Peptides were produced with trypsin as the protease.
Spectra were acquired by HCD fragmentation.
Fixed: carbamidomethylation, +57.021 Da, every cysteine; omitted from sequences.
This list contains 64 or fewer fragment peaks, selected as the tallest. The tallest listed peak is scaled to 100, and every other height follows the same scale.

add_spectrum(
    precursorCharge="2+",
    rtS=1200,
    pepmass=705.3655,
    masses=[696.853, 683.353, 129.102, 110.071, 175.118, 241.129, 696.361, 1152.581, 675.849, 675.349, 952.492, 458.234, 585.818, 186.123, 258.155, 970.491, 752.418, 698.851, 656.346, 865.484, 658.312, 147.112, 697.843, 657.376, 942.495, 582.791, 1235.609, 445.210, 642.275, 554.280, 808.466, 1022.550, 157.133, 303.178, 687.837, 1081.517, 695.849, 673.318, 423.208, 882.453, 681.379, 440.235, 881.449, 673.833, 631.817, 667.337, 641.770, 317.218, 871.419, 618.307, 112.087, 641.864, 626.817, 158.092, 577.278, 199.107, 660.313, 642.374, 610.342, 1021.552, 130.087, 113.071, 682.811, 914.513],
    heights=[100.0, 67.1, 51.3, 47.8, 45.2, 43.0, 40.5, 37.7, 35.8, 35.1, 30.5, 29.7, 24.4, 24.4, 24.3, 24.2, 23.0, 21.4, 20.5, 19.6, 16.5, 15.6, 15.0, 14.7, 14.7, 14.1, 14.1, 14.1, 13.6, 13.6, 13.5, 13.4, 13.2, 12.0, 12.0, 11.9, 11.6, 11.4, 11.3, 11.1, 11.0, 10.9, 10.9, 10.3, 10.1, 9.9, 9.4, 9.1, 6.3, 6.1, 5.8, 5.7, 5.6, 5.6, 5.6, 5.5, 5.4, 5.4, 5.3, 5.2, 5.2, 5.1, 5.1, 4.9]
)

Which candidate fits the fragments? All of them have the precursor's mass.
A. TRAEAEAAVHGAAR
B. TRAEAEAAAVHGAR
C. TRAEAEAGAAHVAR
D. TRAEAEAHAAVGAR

(B)

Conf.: very strong, 99%
Fragment annotation:
m/z 110.071: imm H
m/z 112.087: imm R-NH3
m/z 158.092: y1-NH3
m/z 175.118: y1
m/z 241.129: b2-NH3
m/z 258.155: b2
m/z 303.178: y3
m/z 423.208: y4-NH3
m/z 440.235: y4
m/z 458.234: b4
m/z 554.280: b11²⁺
m/z 582.791: b12²⁺
m/z 610.342: y6
m/z 618.307: b13²⁺
m/z 658.312: b6
m/z 681.379: y7
m/z 696.361: precursor-H2O²⁺
m/z 696.853: precursor-NH3²⁺
m/z 752.418: y8
m/z 871.419: b9
m/z 881.449: y9
m/z 882.453: y9 M+1
m/z 942.495: a10
m/z 952.492: y10
m/z 970.491: b10
m/z 1152.581: y12
m/z 1235.609: b13